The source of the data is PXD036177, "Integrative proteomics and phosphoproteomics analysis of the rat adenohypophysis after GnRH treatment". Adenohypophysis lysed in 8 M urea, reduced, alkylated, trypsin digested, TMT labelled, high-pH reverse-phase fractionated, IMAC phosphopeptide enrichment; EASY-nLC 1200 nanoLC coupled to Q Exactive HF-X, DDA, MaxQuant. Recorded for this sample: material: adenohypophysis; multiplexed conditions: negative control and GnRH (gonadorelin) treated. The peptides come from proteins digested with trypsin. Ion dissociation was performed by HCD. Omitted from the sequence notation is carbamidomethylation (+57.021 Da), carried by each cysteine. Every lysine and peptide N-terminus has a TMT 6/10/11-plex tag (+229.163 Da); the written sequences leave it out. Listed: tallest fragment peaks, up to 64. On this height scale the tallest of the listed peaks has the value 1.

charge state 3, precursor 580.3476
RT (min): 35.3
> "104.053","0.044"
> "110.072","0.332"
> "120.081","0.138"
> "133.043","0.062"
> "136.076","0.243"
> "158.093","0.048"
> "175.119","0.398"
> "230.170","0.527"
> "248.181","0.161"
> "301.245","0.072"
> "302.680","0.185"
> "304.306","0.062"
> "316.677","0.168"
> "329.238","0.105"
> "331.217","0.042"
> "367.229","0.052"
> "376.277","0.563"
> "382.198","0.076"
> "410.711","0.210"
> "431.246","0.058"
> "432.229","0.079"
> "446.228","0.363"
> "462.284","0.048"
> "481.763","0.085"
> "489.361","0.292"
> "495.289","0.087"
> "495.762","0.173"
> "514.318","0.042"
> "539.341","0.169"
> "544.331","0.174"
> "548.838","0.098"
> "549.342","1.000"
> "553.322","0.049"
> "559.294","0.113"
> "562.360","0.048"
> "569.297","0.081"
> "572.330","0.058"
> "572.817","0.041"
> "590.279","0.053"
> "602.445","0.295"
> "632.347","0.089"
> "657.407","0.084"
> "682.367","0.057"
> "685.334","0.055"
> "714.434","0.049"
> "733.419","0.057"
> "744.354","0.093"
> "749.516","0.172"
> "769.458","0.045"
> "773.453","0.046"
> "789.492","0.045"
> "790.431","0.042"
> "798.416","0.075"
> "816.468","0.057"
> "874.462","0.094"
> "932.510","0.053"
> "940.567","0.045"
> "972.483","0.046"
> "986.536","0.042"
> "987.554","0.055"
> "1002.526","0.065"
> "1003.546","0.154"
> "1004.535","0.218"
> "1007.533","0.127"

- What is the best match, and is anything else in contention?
  1. HQHMGAVFLLK (prob. 0.99)

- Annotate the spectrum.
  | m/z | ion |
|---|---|
| 104.053 | M immonium |
| 110.072 | H immonium |
| 120.081 | F immonium |
| 230.170 | whole tag |
| 316.677 | b(3)^2 |
| 367.229 | b(1) |
| 376.277 | y(1) |
| 382.198 | b(4)^2 |
| 410.711 | b(5)^2 |
| 446.228 | b(6)^2 |
| 489.361 | y(2) |
| 495.289 | b(2) |
| 495.762 | b(7)^2 |
| 569.297 | b(8)^2 |
| 602.445 | y(3) |
| 632.347 | b(3) |
| 749.516 | y(4) |

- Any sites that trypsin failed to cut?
  Count: 0.

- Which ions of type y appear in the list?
  y1, y2, y3 and y4.